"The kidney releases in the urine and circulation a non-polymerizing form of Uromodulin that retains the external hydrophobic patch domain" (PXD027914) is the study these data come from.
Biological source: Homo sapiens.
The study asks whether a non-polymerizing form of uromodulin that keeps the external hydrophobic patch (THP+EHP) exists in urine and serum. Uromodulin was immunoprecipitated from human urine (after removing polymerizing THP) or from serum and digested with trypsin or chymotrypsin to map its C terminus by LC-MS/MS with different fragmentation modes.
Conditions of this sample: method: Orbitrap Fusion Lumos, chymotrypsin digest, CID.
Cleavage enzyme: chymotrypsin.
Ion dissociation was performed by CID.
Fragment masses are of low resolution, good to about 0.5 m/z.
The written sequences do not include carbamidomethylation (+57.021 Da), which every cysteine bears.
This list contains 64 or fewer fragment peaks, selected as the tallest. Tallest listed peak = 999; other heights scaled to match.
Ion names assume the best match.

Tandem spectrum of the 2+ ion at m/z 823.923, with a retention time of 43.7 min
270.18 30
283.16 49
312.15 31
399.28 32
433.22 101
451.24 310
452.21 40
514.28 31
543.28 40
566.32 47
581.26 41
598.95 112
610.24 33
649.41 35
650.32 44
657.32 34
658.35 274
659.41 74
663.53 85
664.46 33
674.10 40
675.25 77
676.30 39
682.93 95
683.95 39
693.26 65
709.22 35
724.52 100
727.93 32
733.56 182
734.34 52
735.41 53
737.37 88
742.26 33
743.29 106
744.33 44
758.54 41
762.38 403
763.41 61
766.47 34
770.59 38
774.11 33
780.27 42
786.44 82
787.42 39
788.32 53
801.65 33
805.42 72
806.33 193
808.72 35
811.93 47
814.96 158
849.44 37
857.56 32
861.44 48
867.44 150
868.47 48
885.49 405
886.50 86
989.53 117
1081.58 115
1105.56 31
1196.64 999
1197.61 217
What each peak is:
- b2, 270.18
- y2, 283.16
- b3, 399.28
- y4-H2O, 433.22
- y4, 451.24
- y4 iso1, 452.21
- b5, 543.28
- y5, 566.32
- b11++, 598.95
- b6, 658.35
- b6 iso1, 659.41
- b13++, 682.93
- b14-H2O++, 724.52
- b14++, 733.56
- y7, 762.38
- y7 iso1, 763.41
- b7, 786.44
- b7 iso1, 787.42
- precursor-H2O++, 814.96
- y8, 861.44
- b8-H2O, 867.44
- b8, 885.49
- b8 iso1, 886.50
- y9, 989.53
- b10, 1081.58
- b11, 1196.64
- b11 iso1, 1197.61
Potential peptides: {"RIEGSDKVPVDPATY": "99%"}
Modifications: none | Share of listed intensity explained: 70% | Taxon: Bos taurus | Measured neutral mass: 1645.831 Da | Stretches of unproven order: R1-I2, G4-S5, P9-V10, P12-A13